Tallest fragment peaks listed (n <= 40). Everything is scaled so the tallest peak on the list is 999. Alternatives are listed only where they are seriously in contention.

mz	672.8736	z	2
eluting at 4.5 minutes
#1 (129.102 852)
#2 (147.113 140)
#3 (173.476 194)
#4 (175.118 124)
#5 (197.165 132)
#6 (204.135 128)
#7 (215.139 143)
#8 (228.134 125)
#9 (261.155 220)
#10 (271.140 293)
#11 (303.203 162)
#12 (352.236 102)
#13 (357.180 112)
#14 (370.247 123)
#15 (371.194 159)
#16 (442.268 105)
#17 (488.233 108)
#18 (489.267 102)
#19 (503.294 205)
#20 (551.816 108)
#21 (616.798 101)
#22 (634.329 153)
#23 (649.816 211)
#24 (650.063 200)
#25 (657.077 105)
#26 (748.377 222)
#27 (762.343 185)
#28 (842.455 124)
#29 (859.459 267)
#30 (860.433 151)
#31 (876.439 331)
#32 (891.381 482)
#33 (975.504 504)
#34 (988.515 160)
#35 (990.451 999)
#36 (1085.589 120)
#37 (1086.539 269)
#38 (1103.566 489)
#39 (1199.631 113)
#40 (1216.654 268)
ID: KIQVQNMK[+114.0429]NK, probability 95%
Formula: C56H101N19O17S; Monoisotopic mass: 1343.7344 Da; Precursor mass error: -1.3 ppm; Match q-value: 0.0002; Observed mass: 1343.733 Da; Residues the ladder does not order: none
Annotated peaks: 129.102 y1-H2O, 147.113 y1, 261.155 y2, 352.236 b3-H2O, 370.247 b3, 503.294 y3, 634.329 y4, 748.377 y5, 842.455 b7, 876.439 y6, 975.504 y7, 1086.539 y8-NH3, 1103.566 y8, 1199.631 y9-NH3, 1216.654 y9

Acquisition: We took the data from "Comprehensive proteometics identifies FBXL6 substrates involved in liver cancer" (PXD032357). Organism(s): Mus musculus. Recorded for this sample: material: liver tissue; health: tumour-adjacent tissue. The digestion used trypsin. The peptide ions were fragmented by HCD; the mass spectrometer was Orbitrap Fusion.